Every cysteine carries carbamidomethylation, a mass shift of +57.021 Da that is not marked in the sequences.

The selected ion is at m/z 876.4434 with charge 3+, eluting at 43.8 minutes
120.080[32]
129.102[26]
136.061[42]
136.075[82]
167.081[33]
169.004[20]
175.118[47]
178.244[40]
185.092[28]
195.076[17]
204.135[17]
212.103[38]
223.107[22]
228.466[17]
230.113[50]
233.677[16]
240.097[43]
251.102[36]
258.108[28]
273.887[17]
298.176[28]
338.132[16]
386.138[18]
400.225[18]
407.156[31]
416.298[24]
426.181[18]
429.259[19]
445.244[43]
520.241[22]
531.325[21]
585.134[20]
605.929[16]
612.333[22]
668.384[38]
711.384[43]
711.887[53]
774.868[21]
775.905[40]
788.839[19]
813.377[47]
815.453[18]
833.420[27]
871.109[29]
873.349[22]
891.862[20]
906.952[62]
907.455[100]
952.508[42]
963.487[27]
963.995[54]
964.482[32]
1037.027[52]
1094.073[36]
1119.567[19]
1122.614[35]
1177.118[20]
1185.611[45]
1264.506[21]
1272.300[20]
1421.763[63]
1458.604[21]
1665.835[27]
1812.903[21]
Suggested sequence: QEPSLFIFDEPTTGLHFHDIKR (near certain, 99%)
Mods: none; Theoretical neutral mass: 2626.3180 Da; Share of listed intensity explained: 56%; Bond coverage: 14 of 21; Order taken from the database: Q1-E2, P3-L5, I7-F8, P11-T12, G14-L15, I20-K21
Assigned peaks: immonium F at 120.080; internal PS-H2O at 167.081; y1 at 175.118; internal PS at 185.092; a2 at 230.113; b2-H2O at 240.097; b2 at 258.108; internal PSL at 298.176; b3-NH3 at 338.132; y3 at 416.298; internal PSLF at 445.244; y4 at 531.325; y10++ at 612.333; y5 at 668.384; y12++ at 711.384; y12++ M+1 at 711.887; y13++ at 775.905; y6 at 815.453; y14++ at 833.420; b16++ at 906.952; b16++ M+1 at 907.455; y7 at 952.508; y16++ at 963.487; y16++ M+1 at 963.995; y17++ at 1037.027; y9 at 1122.614; y20++ at 1185.611; y12 at 1421.763; y14 at 1665.835

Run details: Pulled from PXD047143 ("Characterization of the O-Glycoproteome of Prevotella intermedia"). Sample species: Prevotella intermedia ATCC 25611 = DSM 20706. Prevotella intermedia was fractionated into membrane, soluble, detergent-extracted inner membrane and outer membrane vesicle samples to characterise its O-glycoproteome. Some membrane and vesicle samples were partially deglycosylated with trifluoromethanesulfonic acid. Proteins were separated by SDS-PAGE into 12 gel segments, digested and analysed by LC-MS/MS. Experimental condition: strain: ATCC 25611. Protease: trypsin. Data were collected on Orbitrap Fusion Lumos.